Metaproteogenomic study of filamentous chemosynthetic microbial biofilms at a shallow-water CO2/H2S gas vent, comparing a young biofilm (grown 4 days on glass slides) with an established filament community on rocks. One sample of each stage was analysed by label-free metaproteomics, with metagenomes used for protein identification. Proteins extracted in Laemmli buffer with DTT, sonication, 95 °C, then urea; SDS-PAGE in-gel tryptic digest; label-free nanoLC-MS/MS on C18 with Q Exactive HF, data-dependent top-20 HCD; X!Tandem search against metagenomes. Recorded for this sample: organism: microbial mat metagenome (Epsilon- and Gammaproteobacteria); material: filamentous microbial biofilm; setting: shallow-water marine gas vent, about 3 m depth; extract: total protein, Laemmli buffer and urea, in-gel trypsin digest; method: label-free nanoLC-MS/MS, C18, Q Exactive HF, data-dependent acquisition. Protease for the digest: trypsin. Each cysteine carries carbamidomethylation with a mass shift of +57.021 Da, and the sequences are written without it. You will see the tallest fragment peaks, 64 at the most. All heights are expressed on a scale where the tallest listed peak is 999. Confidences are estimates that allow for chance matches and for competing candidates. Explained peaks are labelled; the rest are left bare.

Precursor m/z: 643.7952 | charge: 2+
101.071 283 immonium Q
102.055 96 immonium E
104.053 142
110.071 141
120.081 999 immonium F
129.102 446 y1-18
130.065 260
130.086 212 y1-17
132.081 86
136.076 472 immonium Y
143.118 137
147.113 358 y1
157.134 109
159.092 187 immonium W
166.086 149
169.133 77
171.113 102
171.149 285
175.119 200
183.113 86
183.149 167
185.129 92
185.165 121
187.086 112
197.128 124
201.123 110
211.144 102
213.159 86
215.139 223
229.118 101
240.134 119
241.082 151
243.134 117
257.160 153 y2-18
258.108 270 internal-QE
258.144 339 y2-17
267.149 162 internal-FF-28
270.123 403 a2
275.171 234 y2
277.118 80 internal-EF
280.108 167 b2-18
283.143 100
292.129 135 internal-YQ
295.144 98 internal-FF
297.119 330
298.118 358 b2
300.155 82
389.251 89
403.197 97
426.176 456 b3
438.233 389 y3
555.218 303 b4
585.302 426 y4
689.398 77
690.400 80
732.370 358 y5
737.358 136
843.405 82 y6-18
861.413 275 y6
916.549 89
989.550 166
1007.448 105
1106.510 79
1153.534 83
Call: [Gln->pyro-Glu]-QWQEFFYQK
Reliability: confident
PTMs: cyclisation to pyroglutamate on the N-terminus
Molecular formula: C64H79N13O16
Calculated monoisotopic mass: 1285.5768 Da
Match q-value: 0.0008
Observed mass: 1285.576 Da